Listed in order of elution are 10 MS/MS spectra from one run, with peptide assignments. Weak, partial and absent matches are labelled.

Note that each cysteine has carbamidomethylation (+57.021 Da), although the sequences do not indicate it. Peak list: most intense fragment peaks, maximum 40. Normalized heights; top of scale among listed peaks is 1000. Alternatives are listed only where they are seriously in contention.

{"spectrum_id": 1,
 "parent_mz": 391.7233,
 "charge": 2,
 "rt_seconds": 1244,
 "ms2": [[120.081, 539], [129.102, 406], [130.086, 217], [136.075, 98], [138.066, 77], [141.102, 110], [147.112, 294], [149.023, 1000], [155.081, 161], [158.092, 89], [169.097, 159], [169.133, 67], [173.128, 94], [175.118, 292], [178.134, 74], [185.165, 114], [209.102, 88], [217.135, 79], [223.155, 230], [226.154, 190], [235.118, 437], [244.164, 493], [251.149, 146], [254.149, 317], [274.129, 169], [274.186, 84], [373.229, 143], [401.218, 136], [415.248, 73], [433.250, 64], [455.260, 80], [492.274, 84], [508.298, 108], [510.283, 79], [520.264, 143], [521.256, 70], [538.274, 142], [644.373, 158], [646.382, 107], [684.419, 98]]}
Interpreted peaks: 147.112 (y1+) | 244.164 (y2+) | 644.373 (y6+) | 235.118 (b2+) | 538.274 (b5+) | 129.102 (y1-H2O+) | 130.086 (y1-NH3+) | 226.154 (y2-H2O+) | 274.129 (b3-H2O+) | 520.264 (b5-H2O+) | 510.283 (a5+) | 254.149 (PGV internal) | 401.218 (PGVF internal) | 120.081 (F immonium)
Top candidate: HPGVFPK with an M+1 precursor - probable, 90%
PTMs: none | Theoretical neutral mass: 780.4283 Da

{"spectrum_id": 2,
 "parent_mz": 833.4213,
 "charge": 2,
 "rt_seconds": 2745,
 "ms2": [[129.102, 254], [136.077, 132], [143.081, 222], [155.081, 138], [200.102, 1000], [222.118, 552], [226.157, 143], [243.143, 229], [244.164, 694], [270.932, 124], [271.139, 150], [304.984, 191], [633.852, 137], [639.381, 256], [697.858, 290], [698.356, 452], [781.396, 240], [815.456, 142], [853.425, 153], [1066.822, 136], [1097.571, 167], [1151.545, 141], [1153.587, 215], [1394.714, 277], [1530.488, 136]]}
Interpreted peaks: 244.164 (y2+) | 639.381 (y6+) | 1153.587 (y11+) | 1394.714 (y14+) | 697.858 (y14++) | 143.081 (b2+) | 200.102 (b3+) | 271.139 (b4+) | 129.102 (y1-H2O+) | 243.143 (a4+) | 155.081 (PG internal) | 698.356 (y14++ iso1)
Top candidate: AAGAPGSGPCLSPLGQPK with an M+1 precursor - probable, 90%
PTMs: only the fixed ones | Theoretical neutral mass: 1663.8352 Da | Protein's organism: Mus musculus

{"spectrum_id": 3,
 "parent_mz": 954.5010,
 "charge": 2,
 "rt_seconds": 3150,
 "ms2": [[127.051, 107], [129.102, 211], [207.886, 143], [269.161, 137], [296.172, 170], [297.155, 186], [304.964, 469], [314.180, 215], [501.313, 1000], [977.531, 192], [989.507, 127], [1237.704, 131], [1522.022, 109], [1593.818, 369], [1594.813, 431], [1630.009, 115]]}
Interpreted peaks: 501.313 (y4+) | 977.531 (y8+) | 1237.704 (y10+) | 1593.818 (y14+) | 314.180 (b3+) | 129.102 (y1-H2O+) | 296.172 (b3-H2O+) | 297.155 (b3-NH3+) | 1594.813 (y14+ iso1)
Top candidate: KANPGSDFIYVVDTRPK with an M+1 precursor - probable, 90%
PTMs: none | Theoretical neutral mass: 1905.9949 Da | Protein's organism: Mus musculus

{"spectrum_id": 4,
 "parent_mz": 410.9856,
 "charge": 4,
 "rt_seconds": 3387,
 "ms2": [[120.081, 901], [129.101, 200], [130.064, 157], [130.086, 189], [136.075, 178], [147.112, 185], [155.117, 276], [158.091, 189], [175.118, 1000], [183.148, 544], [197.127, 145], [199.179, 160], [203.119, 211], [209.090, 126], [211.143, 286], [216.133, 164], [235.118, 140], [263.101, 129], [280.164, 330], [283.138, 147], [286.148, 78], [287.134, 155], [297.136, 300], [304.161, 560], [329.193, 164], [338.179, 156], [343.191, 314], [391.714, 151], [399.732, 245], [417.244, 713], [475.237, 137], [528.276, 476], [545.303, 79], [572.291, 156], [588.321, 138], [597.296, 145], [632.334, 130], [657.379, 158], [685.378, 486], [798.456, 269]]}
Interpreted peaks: 175.118 (y1+) | 304.161 (y2+) | 417.244 (y3+) | 545.303 (y4+) | 632.334 (y5+) | 211.143 (b2+) | 685.378 (b6+) | 343.191 (b6++) | 798.456 (b7+) | 399.732 (b7++) | 158.091 (y1-NH3+) | 286.148 (y2-H2O+) | 287.134 (y2-NH3+) | 528.276 (y4-NH3+) | 183.148 (a2+) | 657.379 (a6+) | 235.118 (PH internal) | 338.179 (HSL internal) | 475.237 (HSLH internal) | 572.291 (PHSLH internal)
Top candidate: LPHSLHIPLSQLER with an M+1 precursor - secure, 99%
PTMs: none | Theoretical neutral mass: 1638.9206 Da | Protein's organism: Mus musculus

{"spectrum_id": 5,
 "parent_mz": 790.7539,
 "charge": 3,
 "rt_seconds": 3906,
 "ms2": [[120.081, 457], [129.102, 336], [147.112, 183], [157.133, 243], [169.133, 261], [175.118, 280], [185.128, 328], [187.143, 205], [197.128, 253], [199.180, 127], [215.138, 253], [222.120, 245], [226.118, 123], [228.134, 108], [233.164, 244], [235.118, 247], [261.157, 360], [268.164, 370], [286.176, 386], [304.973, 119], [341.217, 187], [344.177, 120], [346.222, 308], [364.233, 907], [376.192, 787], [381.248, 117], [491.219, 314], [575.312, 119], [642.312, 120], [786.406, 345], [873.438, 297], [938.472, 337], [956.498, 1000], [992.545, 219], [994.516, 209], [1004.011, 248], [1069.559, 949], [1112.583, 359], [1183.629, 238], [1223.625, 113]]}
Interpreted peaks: 175.118 (y1+) | 376.192 (y3+) | 491.219 (y4+) | 786.406 (y7+) | 873.438 (y8+) | 1069.559 (y10+) | 1004.011 (y18++) | 364.233 (b3+) | 346.222 (b3-H2O+) | 199.180 (a2+) | 169.133 (PV-CO internal) | 187.143 (IT-CO internal) | 197.128 (PV internal) | 215.138 (IT internal) | 228.134 (NI internal) | 235.118 (HP internal) | 120.081 (F immonium)
Top candidate: LIHPIDNITFHPVSPVVN[Deamidated]NSR - probable, 90%
PTMs: deamidation on N18 | Theoretical neutral mass: 2369.2492 Da | Precursor mass error: -3.9 ppm | Protein's organism: Mus musculus

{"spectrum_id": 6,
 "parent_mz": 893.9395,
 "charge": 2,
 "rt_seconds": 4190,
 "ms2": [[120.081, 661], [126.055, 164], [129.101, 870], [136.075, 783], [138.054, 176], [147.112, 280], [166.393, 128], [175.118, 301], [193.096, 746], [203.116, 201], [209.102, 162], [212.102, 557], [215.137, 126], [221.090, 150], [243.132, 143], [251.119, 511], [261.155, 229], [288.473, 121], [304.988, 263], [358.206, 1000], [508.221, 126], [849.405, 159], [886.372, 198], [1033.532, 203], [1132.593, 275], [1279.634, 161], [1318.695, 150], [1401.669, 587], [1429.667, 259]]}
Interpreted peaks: 147.112 (y1+) | 261.155 (y2+) | 358.206 (y3+) | 849.405 (y8+) | 1033.532 (y10+) | 1132.593 (y11+) | 508.221 (b4+) | 1429.667 (b13+) | 129.101 (y1-H2O+) | 251.119 (a2+) | 120.081 (F immonium)
Top candidate: FMQTFVLAPEGSVPNK + a sodium ion in place of a proton (+21.982 Da) (site open) - uncertain, 40%

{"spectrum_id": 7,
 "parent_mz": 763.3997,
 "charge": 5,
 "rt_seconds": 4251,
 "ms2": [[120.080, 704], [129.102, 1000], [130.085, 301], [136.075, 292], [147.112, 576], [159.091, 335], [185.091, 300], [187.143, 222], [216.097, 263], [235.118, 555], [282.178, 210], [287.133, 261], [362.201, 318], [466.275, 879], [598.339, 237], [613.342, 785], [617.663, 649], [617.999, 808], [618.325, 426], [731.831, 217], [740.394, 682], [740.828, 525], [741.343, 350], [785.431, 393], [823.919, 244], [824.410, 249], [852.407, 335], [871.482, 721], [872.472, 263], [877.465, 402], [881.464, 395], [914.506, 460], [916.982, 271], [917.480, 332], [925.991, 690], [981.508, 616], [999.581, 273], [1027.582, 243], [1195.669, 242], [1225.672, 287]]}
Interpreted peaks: 147.112 (y1+) | 362.201 (y3+) | 871.482 (y8+) | 999.581 (y9+) | 785.431 (y15++) | 877.465 (y17++) | 925.991 (y18++) | 617.663 (y18+++) | 881.464 (b16++) | 916.982 (b17++) | 981.508 (b18++) | 129.102 (y1-H2O+) | 130.085 (y1-NH3+) | 917.480 (y18-NH3++) | 185.091 (b2-H2O+) | 159.091 (W immonium) | 617.999 (y18+++ iso1)
Top candidate: TTIPHALLTWRPTSGEAEPPSPSAVSEKPLDAISQK with an M+1 precursor - probable, 90%
PTMs: none | Theoretical neutral mass: 3810.9792 Da | Protein's organism: Mus musculus

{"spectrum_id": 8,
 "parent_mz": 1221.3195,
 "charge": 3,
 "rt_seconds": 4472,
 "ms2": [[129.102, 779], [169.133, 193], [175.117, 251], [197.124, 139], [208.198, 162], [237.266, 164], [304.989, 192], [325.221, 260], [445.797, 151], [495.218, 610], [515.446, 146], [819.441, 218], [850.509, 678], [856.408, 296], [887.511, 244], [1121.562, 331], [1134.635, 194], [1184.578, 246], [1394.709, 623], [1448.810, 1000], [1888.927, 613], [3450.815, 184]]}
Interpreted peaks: 175.117 (y1+) | 850.509 (y8+) | 1448.810 (y14+) | 856.408 (b8+) | 1184.578 (b12+) | 1394.709 (b14+) | 1888.927 (b20+) | 325.221 (PVK internal) | 495.218 (PGPAGD internal)
Top candidate: ETSGRPLDSIGAPLPGPAGDPVKPTSLEAPPAPLLSR with an M+1 precursor - uncertain, 60%

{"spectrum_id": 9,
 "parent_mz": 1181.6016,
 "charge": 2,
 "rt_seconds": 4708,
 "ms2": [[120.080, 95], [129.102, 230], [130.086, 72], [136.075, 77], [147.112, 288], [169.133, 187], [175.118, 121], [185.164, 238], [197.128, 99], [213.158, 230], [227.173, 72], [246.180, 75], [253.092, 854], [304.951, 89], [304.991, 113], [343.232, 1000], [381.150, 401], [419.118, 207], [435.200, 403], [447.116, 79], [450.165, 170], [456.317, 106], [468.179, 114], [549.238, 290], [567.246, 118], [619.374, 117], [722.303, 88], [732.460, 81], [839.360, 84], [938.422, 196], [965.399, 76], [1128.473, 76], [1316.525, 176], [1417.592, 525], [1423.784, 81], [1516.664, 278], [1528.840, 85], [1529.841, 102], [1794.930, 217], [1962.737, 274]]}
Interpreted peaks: 147.112 (y1+) | 246.180 (y2+) | 343.232 (y3+) | 456.317 (y4+) | 619.374 (y5+) | 732.460 (y6+) | 1423.784 (y13+) | 1794.930 (y17+) | 253.092 (b2+) | 381.150 (b3+) | 468.179 (b4+) | 567.246 (b5+) | 839.360 (b8+) | 938.422 (b9+) | 1516.664 (b15+) | 129.102 (y1-H2O+) | 130.086 (y1-NH3+) | 450.165 (b4-H2O+) | 549.238 (b5-H2O+) | 169.133 (PV-CO internal) | 197.128 (PV internal) | 227.173 (IL internal) | 120.080 (F immonium) | 136.075 (Y immonium)
Top candidate: DHQSVTGNVTAFDGSILYLPVK with an M+1 precursor - secure, 99%
PTMs: none | Theoretical neutral mass: 2360.2012 Da | Protein's organism: Mus musculus

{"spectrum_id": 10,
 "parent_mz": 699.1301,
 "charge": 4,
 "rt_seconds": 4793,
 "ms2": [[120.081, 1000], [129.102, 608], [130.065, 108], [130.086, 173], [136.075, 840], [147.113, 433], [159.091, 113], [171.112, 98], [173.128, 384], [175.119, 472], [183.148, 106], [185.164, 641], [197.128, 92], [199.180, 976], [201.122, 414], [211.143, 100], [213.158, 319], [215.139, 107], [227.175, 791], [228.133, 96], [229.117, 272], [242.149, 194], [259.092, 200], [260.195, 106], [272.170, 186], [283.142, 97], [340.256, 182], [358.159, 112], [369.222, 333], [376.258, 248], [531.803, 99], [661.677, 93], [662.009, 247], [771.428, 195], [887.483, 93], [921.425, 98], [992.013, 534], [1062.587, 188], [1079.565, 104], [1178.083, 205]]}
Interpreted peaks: 175.119 (y1+) | 1062.587 (y9+) | 531.803 (y9++) | 992.013 (y16++) | 661.677 (y16+++) | 227.175 (b2+) | 340.256 (b3+) | 199.180 (a2+) | 183.148 (LP-CO internal) | 185.164 (LV-CO internal) | 201.122 (VE-CO internal) | 211.143 (LP internal) | 213.158 (LV internal) | 229.117 (VE internal) | 259.092 (EE internal) | 358.159 (VEE internal) | 120.081 (F immonium) | 136.075 (Y immonium) | 662.009 (y16+++ iso1)
Top candidate: IILVEELPNQFYRDPNALHEILR with an M+1 precursor - uncertain, 60%

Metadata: The sample under study is from Mus musculus. Conditions of this sample: material: male germ cells; fraction: fraction 4. Protease for the digest: trypsin. Fragmentation: HCD; instrument: Q Exactive HF.